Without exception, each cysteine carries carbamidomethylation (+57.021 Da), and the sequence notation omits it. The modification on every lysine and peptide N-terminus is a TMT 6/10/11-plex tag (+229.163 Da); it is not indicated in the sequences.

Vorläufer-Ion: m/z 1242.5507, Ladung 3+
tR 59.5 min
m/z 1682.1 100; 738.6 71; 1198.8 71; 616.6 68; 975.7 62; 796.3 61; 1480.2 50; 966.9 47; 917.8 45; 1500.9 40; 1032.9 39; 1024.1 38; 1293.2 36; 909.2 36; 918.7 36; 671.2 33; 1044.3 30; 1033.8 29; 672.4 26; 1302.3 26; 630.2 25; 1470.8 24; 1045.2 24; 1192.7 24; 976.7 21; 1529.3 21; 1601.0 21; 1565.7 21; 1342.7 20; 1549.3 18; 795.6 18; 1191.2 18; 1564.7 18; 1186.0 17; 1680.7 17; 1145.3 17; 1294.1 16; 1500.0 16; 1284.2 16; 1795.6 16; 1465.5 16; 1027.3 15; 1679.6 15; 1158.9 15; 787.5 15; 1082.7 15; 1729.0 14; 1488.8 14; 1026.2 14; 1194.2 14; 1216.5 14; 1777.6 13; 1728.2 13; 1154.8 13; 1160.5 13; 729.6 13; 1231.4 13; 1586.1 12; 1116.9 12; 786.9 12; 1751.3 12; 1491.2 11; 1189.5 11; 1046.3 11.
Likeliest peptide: REDKEDEDDEDDDVS(ph)HVDEEDVLGVQR, probability 99%
Mods: phosphorylation on S15
Molecular formula: C142[13C]8H236N39[15N]2O67P
Theoretical neutral mass: 3724.6267 Da
Bonds covered: 11 of 26
From protein: Peroxisomal membrane protein PEX14 (Pex14, Q9R0A0)
Residues: 320-346
Organism: Mus musculus
Observed mass: 3724.630 Da
Residues the ladder does not order: R1-D3, K4-D6, E7-D8, E10-D11, D13-V14, S15-V17, V22-R27
What each peak is: 671.2 y6, 1044.3 y9, 630.2 b3, 1231.4 b6, 616.6 b6^2, 738.6 b8^2, 796.3 b9^2, 917.8 b11^2, 975.7 b12^2, 1082.7 b14^2, 1284.2 b17^2, 1470.8 b20^2, 1198.8 y21-98^2, 1024.1 b13-18^2, 1032.9 b13^2 or y24^3, 1116.9 b15-98^2 or y19-18^2, 1045.2 y9 isotope

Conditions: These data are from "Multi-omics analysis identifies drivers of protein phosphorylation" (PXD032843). Sample source (organism): Mus musculus. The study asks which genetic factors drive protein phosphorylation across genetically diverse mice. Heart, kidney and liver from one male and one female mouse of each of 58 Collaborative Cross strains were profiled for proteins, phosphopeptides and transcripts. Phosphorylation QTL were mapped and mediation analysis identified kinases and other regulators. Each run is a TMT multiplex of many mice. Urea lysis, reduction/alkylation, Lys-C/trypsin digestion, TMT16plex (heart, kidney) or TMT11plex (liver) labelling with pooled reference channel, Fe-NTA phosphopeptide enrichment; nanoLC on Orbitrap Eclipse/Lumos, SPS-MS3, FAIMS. Sample conditions: strain: Collaborative Cross strains (mixed in multiplex); material: liver; treatment: fasted 6 hours; extract: Fe-NTA phosphopeptide enrichment; multiplexed samples: male and female mice of 58 Collaborative Cross strains plus pooled reference. Digestion protease: trypsin. How were the ions fragmented? By CID. Fragment masses are of low resolution, good to about 0.5 m/z.